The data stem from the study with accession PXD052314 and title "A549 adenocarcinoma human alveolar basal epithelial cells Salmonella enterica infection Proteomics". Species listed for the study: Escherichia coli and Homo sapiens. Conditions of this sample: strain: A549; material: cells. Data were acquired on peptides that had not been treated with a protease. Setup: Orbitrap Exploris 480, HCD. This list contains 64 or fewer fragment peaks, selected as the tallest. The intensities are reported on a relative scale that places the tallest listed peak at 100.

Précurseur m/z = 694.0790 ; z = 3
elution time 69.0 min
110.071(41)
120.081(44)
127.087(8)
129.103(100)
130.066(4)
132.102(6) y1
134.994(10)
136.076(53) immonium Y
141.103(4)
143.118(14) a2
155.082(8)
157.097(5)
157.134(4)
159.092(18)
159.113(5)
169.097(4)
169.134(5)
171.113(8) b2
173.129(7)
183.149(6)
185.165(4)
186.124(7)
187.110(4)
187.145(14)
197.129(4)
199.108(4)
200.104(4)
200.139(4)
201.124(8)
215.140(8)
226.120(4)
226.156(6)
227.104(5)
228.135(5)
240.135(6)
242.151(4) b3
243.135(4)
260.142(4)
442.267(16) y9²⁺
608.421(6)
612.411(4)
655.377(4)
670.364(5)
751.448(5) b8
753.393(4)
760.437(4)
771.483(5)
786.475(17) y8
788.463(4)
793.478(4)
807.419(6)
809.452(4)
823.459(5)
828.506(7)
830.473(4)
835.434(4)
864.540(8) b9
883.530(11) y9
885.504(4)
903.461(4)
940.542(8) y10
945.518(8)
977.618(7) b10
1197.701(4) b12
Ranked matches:
  GIAQPKGVLLYGPPGTGKTLL (highly likely)
Modified residues: none; Chemical formula: C97H162N24O26; Share of listed intensity explained: 26%; Bond coverage: 9 of 20; Species: Homo sapiens